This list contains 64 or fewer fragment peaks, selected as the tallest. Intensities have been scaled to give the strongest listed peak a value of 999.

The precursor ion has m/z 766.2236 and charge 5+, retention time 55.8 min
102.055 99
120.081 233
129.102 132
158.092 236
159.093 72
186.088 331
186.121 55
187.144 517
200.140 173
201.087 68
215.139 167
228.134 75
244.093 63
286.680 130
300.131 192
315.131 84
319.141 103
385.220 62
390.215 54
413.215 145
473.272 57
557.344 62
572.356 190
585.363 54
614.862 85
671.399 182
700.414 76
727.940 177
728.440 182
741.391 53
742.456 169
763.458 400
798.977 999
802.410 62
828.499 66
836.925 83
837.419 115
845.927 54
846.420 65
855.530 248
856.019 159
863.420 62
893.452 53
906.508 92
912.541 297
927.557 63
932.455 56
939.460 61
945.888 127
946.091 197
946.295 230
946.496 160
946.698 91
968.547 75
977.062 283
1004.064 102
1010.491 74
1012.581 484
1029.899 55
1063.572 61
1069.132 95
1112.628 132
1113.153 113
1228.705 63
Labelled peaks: imm. E (102.06), imm. F (120.08), y1-H2O+ (129.10), a2+ (158.09), b2+ (186.09), y2-H2O+ (200.14), int AE (201.09), y5-H2O++ (228.13), int NE (244.09), b3+ (300.13), int AEN (315.13), a4+ (385.22), b4+ (413.22), y5+ (473.27), y11++ (557.34), y12++ (614.86), y13++ (671.40), y7+ (700.41), y14++ (727.94), y14++ iso1 (728.44), b8+ (741.39), y15++ (763.46), y16++ (798.98), b16++ (802.41), y8+ (828.50), b17-H2O++ (836.93), b17-NH3++ (837.42), b17++ (845.93), y18++ (912.54), y19-NH3++ (968.55), y19++ (977.06), y20-NH3++ (1004.06), y20++ (1012.58), y21++ (1069.13), y22++ (1112.63), y12+ (1228.71)
Sequence: NANISAAVGKLSFSNESIAENIAALIDSVVKARPASAK
How sure: 98%
Mods: none | Molecular formula: C166H280N48O55 | Monoisotopic mass: 3826.0589 Da | Explained intensity: 64% | Bonds covered: 18 of 37 | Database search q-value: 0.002 | Taxon: Akkermansia muciniphila | Neutral mass: 3826.082 Da | Order taken from the database: N1-A2, S5-V8, G9-E16, N21-I22, S28-V30, A32-R33, P34-K38

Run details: Origin (species): Akkermansia muciniphila ATCC BAA-835. The proteins had been digested by trypsin. Acquisition: HCD on Orbitrap Exploris 480.